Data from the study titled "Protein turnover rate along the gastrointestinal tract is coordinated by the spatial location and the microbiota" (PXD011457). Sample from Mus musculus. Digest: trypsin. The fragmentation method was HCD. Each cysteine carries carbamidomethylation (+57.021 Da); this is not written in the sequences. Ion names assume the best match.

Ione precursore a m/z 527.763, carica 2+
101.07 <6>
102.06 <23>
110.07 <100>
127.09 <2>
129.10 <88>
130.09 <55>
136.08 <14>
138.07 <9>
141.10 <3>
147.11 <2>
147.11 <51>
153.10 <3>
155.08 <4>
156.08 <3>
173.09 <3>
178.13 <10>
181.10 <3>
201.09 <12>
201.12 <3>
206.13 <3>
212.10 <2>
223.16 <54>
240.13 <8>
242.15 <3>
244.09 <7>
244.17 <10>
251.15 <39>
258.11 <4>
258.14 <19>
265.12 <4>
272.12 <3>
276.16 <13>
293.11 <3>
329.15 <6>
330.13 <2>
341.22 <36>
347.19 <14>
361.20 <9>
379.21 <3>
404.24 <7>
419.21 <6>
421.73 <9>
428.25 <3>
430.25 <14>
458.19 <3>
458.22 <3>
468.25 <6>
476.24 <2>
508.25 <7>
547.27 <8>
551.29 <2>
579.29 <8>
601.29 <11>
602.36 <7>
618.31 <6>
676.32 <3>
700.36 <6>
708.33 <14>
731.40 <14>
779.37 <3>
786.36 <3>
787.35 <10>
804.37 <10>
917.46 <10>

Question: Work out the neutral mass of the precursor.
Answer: 1053.511 Da, found by subtracting 1.00728 from the m/z and multiplying the difference by 2.

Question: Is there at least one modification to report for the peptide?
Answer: Negative.

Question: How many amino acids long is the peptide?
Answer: Residue count: 9.

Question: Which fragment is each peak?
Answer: 147.11 [y1 +K], 276.16 [y2 +E], 347.19 [y3 +A], 476.24 [y4 +E], 547.27 [y5 +A], 676.32 [y6 +E], 804.37 [y7 +Q], 917.46 [y8 +L], 251.15 [b2 +HL], 379.21 [b3 +Q], 508.25 [b4 +E], 579.29 [b5 +A], 708.33 [b6 +E], 779.37 [b7 +A], 129.10 [y1-18], 130.09 [y1-17], 258.14 [y2-18], 458.22 [y4-18], 786.36 [y7-18], 787.35 [y7-17], 361.20 [b3-18], 223.16 [a2], 551.29 [a5], 173.09 [internal-EA-28], 201.09 [internal-EA], 242.15 [internal-LQ], 258.11 [internal-QE], 272.12 [internal-AEA], 329.15 [internal-QEA], 330.13 [internal-EAE], 458.19 [internal-QEAE], 101.07 [imm(Q)], 102.06 [imm(E)], 110.07 [imm(H)]

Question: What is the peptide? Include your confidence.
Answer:
#1 HLQEAEAEK 99%

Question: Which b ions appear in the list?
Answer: b2, b3, b4, b5, b6 and b7.

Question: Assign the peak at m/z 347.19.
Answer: Ion y3 is the peak at m/z 347.19: the last 3 residues (AEK), charge 1+.

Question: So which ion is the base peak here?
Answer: Ion imm(H) is the peak at m/z 110.07: the immonium ion of histidine.